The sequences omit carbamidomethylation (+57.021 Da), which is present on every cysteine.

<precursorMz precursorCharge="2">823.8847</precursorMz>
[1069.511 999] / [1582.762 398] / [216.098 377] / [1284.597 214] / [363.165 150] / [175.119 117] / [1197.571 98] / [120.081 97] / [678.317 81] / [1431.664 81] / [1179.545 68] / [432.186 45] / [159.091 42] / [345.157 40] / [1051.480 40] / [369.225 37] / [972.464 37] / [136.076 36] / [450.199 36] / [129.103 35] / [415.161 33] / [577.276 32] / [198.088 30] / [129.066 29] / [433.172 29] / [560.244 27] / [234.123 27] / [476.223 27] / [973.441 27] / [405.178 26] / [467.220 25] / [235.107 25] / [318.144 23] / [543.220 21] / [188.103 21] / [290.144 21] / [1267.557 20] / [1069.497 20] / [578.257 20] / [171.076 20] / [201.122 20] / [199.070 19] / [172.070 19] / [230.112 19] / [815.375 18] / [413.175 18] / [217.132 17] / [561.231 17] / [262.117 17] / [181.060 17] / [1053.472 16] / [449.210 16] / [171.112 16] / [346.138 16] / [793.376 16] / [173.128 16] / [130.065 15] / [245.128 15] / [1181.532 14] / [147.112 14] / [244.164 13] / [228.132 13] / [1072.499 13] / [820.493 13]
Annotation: 120.08 -> Imm-F, 159.09 -> Imm-W, 175.12 -> y1, 188.10 -> a2, 198.09 -> b2-H2O, 199.07 -> b2-NH3, 216.10 -> b2, 217.13 -> internal PF-CO, 234.12 -> internal NF-CO, 235.11 -> internal FS, 245.13 -> internal PF, 262.12 -> internal NF, 290.14 -> y2, 345.16 -> b3-H2O, 346.14 -> b3-NH3, 363.17 -> b3, 432.19 -> b4-H2O, 433.17 -> b4-NH3, 450.20 -> b4, 476.22 -> y3, 560.24 -> b5-H2O, 561.23 -> b5-NH3, 577.28 -> y4, 578.26 -> b5, 678.32 -> y5, 815.38 -> parent-NH3^2, 972.46 -> y7, 1053.47 -> b9-NH3, 1069.51 -> y8, 1179.55 -> y9-H2O, 1197.57 -> y9, 1267.56 -> y10-NH3, 1284.60 -> y10, 1431.66 -> y11
Best hit: TNFSQPFFTTWDR, probability 99%
Chemical formula: C77H103N19O22
Bonds covered: 10 of 12
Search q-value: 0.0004
Protein: Fatty acid hydroxylase domain-containing protein (SMACR_08886, A0A8S9A0R0)
Position in protein: 334-346
Stretches of unproven order: T1-N2

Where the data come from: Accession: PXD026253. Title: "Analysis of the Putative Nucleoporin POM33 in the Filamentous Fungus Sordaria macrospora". Organism: Sordaria macrospora. Recorded for this sample: material: mycelium; medium: biomalt maize medium (BMM), liquid; time: 3 days growth; extract: anti-TagRFP-T pulldown, in-gel tryptic digest. Peptides were generated by digestion with trypsin. Instrument = Q Exactive HF. Fragment m/z values are singly charged equivalents where a charge could be assigned, and as recorded otherwise.